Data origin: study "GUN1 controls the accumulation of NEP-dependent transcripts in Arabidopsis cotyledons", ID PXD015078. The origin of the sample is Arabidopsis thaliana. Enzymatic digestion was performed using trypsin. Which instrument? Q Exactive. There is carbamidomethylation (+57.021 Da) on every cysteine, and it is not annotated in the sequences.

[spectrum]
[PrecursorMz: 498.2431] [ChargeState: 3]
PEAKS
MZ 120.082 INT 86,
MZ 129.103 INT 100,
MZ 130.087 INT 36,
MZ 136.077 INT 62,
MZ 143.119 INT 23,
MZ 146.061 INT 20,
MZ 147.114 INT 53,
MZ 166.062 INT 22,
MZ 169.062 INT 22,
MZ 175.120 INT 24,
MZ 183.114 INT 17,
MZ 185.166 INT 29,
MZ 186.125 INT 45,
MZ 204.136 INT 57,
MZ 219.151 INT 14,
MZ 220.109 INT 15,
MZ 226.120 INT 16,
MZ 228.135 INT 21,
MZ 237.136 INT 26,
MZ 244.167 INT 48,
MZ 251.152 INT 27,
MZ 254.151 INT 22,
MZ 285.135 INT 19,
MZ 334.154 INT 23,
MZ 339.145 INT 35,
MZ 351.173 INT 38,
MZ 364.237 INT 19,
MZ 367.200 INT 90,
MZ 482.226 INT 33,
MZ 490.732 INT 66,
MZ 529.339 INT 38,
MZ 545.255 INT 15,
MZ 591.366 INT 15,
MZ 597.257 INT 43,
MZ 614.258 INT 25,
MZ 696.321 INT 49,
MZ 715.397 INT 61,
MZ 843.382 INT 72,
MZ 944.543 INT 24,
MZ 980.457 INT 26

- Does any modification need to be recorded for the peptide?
  None to report.

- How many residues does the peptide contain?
  Its length is 13 residues.

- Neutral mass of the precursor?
  Evaluating 3 × (m/z − 1.00728) gives 1491.707 Da.

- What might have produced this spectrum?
  * EGLNVHFVDDYGK 99%

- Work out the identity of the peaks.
    129.103 y1-H2O
  367.200 y3
  120.082 F immonium
  490.732 y8++
  136.077 Y immonium
  204.136 y2
  147.114 y1
  696.321 y6
  186.125 y2-H2O
  597.257 y5
  130.087 y1-NH3
  482.226 y4
  237.136 internal-VH
  980.457 y8
  169.062 b2-H2O
  228.135 internal-LN
  285.135 internal-HF